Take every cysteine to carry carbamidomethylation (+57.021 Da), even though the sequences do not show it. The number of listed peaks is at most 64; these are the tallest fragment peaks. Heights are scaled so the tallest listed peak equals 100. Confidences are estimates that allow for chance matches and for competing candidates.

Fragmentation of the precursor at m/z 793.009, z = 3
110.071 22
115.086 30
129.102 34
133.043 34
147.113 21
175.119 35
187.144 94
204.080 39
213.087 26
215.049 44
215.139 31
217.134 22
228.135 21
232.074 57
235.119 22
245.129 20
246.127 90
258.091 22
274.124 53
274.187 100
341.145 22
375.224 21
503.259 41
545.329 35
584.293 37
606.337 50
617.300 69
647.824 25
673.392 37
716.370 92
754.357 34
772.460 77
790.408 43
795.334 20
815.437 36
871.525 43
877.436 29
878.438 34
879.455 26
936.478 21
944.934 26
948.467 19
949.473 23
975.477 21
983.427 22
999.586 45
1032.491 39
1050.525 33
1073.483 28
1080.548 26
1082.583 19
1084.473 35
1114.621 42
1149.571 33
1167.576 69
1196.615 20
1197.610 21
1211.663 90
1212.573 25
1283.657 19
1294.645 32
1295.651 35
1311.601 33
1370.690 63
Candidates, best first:
  ACPCPHTN(+0.98)SFATGCVVNGGDVR 80%
Precursor neutral mass: 2376.005 Da
Ion assignments:
  274.187 y2
  716.370 y7
  617.300 y6
  232.074 b2
  503.259 y5
  204.080 a2
  1032.491 y10
  815.437 y8
  175.119 y1
  133.043 C(cam) immonium
  1073.483 y20²⁺
  944.934 y18²⁺
  110.071 H immonium
  975.477 y9

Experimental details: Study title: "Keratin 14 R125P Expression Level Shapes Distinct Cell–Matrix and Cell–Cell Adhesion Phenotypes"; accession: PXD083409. Organism(s): Homo sapiens. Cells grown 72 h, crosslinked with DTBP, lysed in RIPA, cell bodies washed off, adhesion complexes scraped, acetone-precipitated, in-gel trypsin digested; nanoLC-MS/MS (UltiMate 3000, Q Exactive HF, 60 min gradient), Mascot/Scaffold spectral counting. The sample: material: integrin adhesion complexes from keratinocytes; time: 72 h culture; extract: DTBP-crosslinked integrin adhesion complex isolation, in-gel trypsin digestion. Digestion of the proteins employed trypsin. Measured on Q Exactive HF.